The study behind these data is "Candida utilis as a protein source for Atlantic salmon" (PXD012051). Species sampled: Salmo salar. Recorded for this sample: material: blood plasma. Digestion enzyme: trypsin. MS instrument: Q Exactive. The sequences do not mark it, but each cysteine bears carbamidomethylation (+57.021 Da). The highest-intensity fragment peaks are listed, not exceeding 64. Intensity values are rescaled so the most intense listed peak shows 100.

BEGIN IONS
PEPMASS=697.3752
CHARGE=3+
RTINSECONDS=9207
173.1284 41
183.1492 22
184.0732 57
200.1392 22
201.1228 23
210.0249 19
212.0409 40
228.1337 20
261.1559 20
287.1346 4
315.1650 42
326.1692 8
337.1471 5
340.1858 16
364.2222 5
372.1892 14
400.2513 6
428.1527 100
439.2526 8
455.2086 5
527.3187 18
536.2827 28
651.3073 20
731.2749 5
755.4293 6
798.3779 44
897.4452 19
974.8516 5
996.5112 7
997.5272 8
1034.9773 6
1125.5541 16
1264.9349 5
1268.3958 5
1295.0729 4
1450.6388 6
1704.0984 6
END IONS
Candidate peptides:
1) SLNIVIDPIEVVFDFQNK	secure
Mods: none | Elemental formula: C97H152N22O29 | Monoisotopic mass: 2089.1096 Da | Precursor error: -2.8 ppm | Share of listed intensity explained: 54% | Bonds covered: 11 of 17 | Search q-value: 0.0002 | Precursor neutral mass: 2089.104 Da | Termini: one end was not made by the enzyme | Stretches of unproven order: S1-L2, I4-V5, I6-D7, P8-I9, F15-Q16, N17-K18
Fragment assignments: 173.13 [a_2] | 200.14 [int(LN-28)] | 201.12 [b_2] | 228.13 [int(LN)] | 261.16 [y_2] | 315.17 [b_3] | 326.17 [int(IDP)] | 340.19 [int(PIE)] | 372.19 [y_3-17] | 439.25 [int(IDPI)] | 527.32 [b_5] | 536.28 [y_4] | 651.31 [y_5] | 755.43 [b_7] | 798.38 [y_6] | 897.45 [y_7] | 996.51 [y_8] | 1125.55 [y_9]